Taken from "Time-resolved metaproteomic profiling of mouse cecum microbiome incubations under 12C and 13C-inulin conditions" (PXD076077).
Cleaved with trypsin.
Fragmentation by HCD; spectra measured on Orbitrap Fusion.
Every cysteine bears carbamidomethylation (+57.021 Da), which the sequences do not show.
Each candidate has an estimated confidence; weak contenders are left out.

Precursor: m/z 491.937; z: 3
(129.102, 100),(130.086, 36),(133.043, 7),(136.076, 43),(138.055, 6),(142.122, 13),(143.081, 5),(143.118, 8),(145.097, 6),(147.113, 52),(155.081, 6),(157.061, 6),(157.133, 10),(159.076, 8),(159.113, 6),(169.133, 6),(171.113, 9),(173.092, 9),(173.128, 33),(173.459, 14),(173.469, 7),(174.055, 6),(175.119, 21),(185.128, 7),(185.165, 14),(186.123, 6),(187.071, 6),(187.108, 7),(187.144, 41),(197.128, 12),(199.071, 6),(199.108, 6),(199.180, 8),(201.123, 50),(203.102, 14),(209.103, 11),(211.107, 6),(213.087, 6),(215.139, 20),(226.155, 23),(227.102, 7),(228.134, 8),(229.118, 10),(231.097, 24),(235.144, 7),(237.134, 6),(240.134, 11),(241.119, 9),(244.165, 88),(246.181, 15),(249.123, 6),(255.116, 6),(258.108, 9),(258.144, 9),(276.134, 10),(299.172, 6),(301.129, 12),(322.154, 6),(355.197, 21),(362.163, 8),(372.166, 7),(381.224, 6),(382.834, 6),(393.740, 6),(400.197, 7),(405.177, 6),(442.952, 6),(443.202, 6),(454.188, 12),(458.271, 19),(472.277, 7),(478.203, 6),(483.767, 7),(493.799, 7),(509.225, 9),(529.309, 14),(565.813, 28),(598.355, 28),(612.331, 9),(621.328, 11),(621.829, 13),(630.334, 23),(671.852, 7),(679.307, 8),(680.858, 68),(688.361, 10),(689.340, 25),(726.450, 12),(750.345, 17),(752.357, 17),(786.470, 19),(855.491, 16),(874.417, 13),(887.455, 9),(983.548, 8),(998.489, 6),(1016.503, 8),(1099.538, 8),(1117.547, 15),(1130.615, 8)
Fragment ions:
ion	m/z
y1 +K	147.113
y2 +P	244.165
y3²⁺ +E	187.108
y5 +PK	598.355
y6 +K	726.450
y7 +E	855.491
y8 +Q	983.548
y9 +F	1130.615
y9²⁺	565.813
y10²⁺ +E	630.334
y11²⁺ +T	680.858
b2 +IT	215.139
y1-H2O	129.102
y1-NH3	130.086
y2-H2O	226.155
y3-H2O	355.197
y8-NH3²⁺	483.767
y10-H2O²⁺	621.328
y11-H2O²⁺	671.852
b2-H2O	197.128
a2	187.144
int. EFQ	405.177
y10-H2O²⁺ M+1	621.829
Peptide candidates:
1. ITEFQEKPKEPK | 0.99
Mods: none | Matched intensity: 44% | Measured neutral mass: 1472.789 Da | Order taken from the database: P8-K9